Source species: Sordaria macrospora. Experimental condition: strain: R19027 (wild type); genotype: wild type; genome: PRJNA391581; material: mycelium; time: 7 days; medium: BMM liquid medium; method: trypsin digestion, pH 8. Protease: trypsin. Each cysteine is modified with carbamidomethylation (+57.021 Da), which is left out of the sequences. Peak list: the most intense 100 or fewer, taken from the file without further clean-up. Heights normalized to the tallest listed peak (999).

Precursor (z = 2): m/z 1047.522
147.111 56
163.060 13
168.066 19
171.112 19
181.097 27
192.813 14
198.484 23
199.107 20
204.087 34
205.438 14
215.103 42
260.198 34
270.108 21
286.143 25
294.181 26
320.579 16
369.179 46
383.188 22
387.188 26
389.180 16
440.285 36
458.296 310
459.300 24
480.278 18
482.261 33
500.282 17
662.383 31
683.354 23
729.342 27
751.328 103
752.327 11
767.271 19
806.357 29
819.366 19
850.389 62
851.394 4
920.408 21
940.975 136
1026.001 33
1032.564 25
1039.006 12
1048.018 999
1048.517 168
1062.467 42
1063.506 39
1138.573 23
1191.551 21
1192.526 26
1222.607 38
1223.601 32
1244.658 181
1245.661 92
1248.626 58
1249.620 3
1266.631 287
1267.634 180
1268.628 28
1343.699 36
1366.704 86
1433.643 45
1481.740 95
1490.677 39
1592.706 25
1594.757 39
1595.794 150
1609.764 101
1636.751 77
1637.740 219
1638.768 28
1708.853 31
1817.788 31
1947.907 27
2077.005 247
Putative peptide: VDATLNDVPDEIQGFPTIK and a sodium ion in place of a proton (+21.982 Da), position not fixed by the fragments [fairly high]
Organism: Sordaria macrospora
Assigned peaks: 147.111: y(1), 215.103: b(2), 260.198: y(2), 286.143: b(3), 369.179: b(4)-H2O, 387.188: b(4), 440.285: y(4)-H2O, 458.296: y(4), 459.300: y(4) M+1, 482.261: b(5)-H2O, 662.383: y(6), 751.328: b(7), 752.327: b(7) M+1, 850.389: b(8), 851.394: b(8) M+1, 1032.564: y(9), 1039.006: parent-NH3++, 1062.467: b(10), 1244.658: y(11), 1245.661: y(11) M+1, 1343.699: y(12), 1594.757: y(14), 1636.751: b(15), 1817.788: b(17)-NH3, 1947.907: b(18)